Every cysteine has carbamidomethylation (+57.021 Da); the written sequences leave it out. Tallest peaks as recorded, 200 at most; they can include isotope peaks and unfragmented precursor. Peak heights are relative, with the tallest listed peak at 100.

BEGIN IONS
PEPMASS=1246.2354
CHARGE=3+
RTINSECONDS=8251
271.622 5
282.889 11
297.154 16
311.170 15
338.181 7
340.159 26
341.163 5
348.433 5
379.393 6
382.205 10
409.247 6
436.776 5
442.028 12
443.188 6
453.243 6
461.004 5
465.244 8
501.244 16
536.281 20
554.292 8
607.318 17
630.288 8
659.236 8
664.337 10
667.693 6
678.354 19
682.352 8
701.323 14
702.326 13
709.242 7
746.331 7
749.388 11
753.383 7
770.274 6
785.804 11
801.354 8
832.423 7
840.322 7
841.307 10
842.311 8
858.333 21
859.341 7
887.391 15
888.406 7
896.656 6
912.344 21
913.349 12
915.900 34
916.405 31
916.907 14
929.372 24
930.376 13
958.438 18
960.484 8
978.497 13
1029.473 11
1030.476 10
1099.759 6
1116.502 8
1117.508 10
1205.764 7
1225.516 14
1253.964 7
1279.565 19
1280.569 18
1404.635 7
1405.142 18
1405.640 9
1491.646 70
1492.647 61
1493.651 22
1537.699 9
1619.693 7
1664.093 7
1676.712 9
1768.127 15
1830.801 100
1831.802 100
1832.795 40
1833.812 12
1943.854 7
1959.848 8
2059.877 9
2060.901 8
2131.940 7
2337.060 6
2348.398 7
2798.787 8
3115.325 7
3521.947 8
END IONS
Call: DAWDNGQAAPQAPAAAAATQPGGQPDYSAAWAEYYR
ID confidence: high, 90%
Mods: none
Molecular formula: C165H230N46O55
Precursor error: +6.1 ppm
Intensity explained: 75%
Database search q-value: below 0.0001
Precursor neutral mass: 3735.684 Da
Residues whose order the peaks leave open: D1-G6, Q7-A8, P10-A12, P13-A18, T19-Q20, P21-G22, P25-D26, Y35-R36
Identified fragments:
- y2, 338.181
- y3, 501.244
- y4, 630.288
- y5, 701.323
- y6, 887.391
- y7, 958.438
- y8, 1029.473
- y9, 1116.502
- y10, 1279.565
- y12, 1491.646
- y12(2+), 746.331
- y13, 1619.693
- y14, 1676.712
- y16, 1830.801
- y16(2+), 915.900
- y18, 2059.877
- y27(2+), 1404.635
- b6, 659.236
- b8, 858.333
- b9, 929.372
- b12, 1225.516
- y13-18(2+), 801.354
- b7-17, 770.274
- b8-18, 840.322
- b8-17, 841.307
- b9-17, 912.344
- internal APQ, 297.154
- internal APAA, 311.170
- internal QPGG, 340.159
- internal PAAAA, 382.205
- internal PAAAAA, 453.243
- internal PQAPA, 465.244
- internal PQAPAA, 536.281
- internal QPGG M+1, 341.163
- y5 M+1, 702.326
- b8-17 M+1, 842.311
- b8 M+1, 859.341
- b9-17 M+1, 913.349
- y16(2+) M+1, 916.405
- y16(2+) M+2, 916.907
- b9 M+1, 930.376
- y8 M+1, 1030.476
- y9 M+1, 1117.508
- y10 M+1, 1280.569
- y27(2+) M+1, 1405.142
- y27(2+) M+2, 1405.640
- y12 M+1, 1492.647
- y12 M+2, 1493.651
- y16 M+1, 1831.802
- y16 M+2, 1832.795
- y16 M+3, 1833.812

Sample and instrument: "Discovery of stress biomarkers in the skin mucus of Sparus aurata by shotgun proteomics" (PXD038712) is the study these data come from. The sample under study is from Sparus aurata. The sample: material: skin mucus; treatment: hypoxia. Digested with trypsin. MS used: Q Exactive.